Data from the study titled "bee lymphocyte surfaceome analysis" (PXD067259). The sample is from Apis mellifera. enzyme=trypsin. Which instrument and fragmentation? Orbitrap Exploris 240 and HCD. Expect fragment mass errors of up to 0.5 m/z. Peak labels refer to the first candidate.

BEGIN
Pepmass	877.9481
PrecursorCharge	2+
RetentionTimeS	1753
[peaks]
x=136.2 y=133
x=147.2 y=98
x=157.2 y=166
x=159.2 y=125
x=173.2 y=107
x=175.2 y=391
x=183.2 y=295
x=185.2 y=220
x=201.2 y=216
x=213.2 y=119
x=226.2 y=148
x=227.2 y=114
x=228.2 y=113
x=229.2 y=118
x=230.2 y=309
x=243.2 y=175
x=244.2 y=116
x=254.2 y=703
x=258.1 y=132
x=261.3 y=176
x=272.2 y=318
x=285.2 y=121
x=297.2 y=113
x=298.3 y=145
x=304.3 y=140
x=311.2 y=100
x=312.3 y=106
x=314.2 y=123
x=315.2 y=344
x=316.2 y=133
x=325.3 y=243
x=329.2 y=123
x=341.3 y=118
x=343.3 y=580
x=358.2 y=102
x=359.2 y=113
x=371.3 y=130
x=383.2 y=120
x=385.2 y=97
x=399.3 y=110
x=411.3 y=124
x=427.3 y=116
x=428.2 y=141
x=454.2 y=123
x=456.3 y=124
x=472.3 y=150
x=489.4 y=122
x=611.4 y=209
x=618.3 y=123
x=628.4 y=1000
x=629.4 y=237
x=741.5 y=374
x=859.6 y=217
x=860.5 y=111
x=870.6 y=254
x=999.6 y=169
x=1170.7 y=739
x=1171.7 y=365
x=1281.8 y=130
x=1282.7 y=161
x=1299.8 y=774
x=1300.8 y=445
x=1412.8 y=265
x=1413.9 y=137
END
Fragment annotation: y1-H2O (157.2), a2 (173.2), y1 (175.2), b2-H2O (183.2), b2 (201.2), b3-H2O (254.2), b3 (272.2), y2 (304.3), a4 (315.2), b4-H2O (325.3), b4 (343.3), b5 (456.3), y5-NH3 (611.4), y5 (628.4), y5 M+1 (629.4), y6 (741.5), y7 (870.6), y8 (999.6), y10 (1170.7), y10 M+1 (1171.7), y11-NH3 (1282.7), y11 (1299.8), y11 M+1 (1300.8), y12 (1412.8), y12 M+1 (1413.9)
Suggested sequence: LSAAIEGNEELPQVER - confident
PTMs: none; Chemical formula: C74H123N21O28; Calculated monoisotopic mass: 1753.8846 Da; Error: -1.7 ppm; Matched intensity: 63%; Backbone bonds with an ion: 11 of 15; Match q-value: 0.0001; Source protein: Nuclear pore protein (410343, A0A7M7R4M1); Organism: Apis mellifera; Measured neutral mass: 1753.882 Da